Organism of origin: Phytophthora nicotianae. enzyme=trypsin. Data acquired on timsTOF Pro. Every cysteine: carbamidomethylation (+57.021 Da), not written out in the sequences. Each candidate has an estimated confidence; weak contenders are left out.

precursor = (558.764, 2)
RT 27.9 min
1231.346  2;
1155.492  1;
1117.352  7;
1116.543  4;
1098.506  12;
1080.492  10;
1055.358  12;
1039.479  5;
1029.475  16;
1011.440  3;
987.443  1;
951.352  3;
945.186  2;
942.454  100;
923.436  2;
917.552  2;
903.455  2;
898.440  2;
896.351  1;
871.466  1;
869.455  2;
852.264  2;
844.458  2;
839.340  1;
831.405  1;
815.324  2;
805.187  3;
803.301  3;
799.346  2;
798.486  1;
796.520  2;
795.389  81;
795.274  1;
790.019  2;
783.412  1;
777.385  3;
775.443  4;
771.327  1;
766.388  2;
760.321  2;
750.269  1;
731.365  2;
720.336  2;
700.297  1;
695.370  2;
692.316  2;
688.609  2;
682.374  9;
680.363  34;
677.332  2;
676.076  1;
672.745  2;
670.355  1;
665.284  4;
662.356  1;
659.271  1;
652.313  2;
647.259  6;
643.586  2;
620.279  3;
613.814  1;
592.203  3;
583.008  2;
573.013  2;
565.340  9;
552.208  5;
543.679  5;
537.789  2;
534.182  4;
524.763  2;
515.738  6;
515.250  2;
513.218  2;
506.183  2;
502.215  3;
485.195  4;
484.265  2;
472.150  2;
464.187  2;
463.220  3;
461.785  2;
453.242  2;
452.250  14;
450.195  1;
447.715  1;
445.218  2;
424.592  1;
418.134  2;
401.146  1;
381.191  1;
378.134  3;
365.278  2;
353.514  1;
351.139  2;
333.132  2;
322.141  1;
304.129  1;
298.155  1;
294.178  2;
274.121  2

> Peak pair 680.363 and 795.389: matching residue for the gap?
The step is 115.026; aspartate (D) has residue mass 115.027 and matches it.

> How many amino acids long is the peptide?
The peptide has 10 residues.

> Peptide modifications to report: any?
No modifications to list.

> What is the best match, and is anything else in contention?
1. SSFDDISAFK (prob. 99%)

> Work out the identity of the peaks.
mz,ion
294.18,y2
304.13,b3-18
322.14,b3
452.25,y4
463.22,y8-17^2
515.25,y9^2
534.18,b5-18
565.34,y5
647.26,b6-18
662.36,y6-18
665.28,b6
680.36,y6
777.39,y7-18
795.39,y7
942.45,y8
1029.48,y9